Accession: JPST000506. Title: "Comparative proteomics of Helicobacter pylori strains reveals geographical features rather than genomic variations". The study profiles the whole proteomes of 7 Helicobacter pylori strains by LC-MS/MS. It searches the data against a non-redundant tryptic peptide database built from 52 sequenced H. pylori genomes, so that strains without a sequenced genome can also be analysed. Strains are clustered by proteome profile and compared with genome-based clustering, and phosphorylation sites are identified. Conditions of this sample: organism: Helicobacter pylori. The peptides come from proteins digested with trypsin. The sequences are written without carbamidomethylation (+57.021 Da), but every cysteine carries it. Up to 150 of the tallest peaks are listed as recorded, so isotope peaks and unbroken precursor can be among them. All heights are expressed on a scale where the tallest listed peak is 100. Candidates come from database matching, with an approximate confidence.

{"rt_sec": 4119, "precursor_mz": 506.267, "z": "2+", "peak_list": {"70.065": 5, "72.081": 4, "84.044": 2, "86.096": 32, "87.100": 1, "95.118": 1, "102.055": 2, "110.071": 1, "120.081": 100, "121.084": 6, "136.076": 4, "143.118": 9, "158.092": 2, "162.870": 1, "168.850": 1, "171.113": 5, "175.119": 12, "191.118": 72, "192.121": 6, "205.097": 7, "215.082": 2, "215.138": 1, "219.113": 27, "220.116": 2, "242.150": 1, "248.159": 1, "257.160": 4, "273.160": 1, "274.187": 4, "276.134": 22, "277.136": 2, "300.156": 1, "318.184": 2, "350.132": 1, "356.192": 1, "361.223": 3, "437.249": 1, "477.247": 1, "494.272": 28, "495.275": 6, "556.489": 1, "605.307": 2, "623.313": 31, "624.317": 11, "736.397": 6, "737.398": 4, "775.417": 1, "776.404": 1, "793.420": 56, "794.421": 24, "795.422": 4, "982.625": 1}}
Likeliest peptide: AFGLEGYVR, 99%
Modifications: none
Calculated monoisotopic mass: 1010.5185 Da
Matched intensity: 95%
Bonds covered: 7 of 8
Observed mass: 1010.519 Da
Residues the ladder does not order: A1-F2
Matched peaks: 72.081 (immonium V) | 84.044 (immonium E-H2O) | 86.096 (immonium L/I) | 87.100 (immonium L/I M+1) | 102.055 (immonium E) | 120.081 (immonium F) | 121.084 (immonium F M+1) | 136.076 (immonium Y) | 143.118 (int GL-CO) | 158.092 (y1-NH3) | 171.113 (int GL) | 175.119 (y1) | 191.118 (a2) | 192.121 (a2 M+1) | 205.097 (int FG) | 219.113 (b2) | 220.116 (b2 M+1) | 257.160 (y2-NH3) | 274.187 (y2) | 276.134 (b3) | 277.136 (b3 M+1) | 300.156 (int GLE) | 318.184 (int FGL) | 350.132 (int EGY) | 437.249 (y3) | 477.247 (y4-NH3) | 494.272 (y4) | 495.275 (y4 M+1) | 605.307 (y5-H2O) | 623.313 (y5) | 624.317 (y5 M+1) | 736.397 (y6) | 737.398 (y6 M+1) | 793.420 (y7) | 794.421 (y7 M+1) | 795.422 (y7 M+2)